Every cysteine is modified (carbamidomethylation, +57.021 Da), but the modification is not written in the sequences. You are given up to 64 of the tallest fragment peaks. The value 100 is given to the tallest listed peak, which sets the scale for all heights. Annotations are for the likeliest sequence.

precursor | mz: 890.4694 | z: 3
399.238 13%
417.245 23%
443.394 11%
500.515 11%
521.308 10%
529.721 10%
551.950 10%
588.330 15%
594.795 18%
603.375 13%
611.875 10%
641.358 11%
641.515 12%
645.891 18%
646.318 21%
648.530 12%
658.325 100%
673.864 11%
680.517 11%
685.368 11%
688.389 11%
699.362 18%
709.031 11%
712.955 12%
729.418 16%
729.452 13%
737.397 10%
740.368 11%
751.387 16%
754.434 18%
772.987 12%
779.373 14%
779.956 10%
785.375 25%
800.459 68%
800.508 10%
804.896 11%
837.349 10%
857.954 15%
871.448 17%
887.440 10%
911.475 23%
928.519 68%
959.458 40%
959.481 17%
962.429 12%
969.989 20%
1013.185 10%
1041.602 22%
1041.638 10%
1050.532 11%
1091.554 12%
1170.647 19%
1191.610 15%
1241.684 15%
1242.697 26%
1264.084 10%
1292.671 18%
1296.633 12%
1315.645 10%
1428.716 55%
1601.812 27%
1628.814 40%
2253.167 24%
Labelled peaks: [(417.245, "y3 +ELR"), (729.418, "y6 +QIA"), (800.459, "y7 +A"), (928.519, "y8 +Q"), (1041.602, "y9 +L"), (521.308, "y9++"), (1170.647, "y10 +E"), (1241.684, "y11 +A"), (959.458, "b9"), (1315.645, "b12 +LDQ"), (658.325, "b12++"), (1428.716, "b13 +I"), (1628.814, "b15 +AE"), (871.448, "b16++ +L"), (1091.554, "b20++"), (2253.167, "b21 +A"), (1191.610, "b22++ +E"), (399.238, "y3-H2O")]
Leading candidate: KLEGDSTDLLDQIAELQAQIAELR
How sure: 0.90
Theoretical neutral mass: 2668.3919 Da
Matched intensity: 47%
Precursor neutral mass: 2668.386 Da

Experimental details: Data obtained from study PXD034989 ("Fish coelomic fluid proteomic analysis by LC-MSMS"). The enzyme used for digestion was trypsin. The peptides were measured on timsTOF Pro.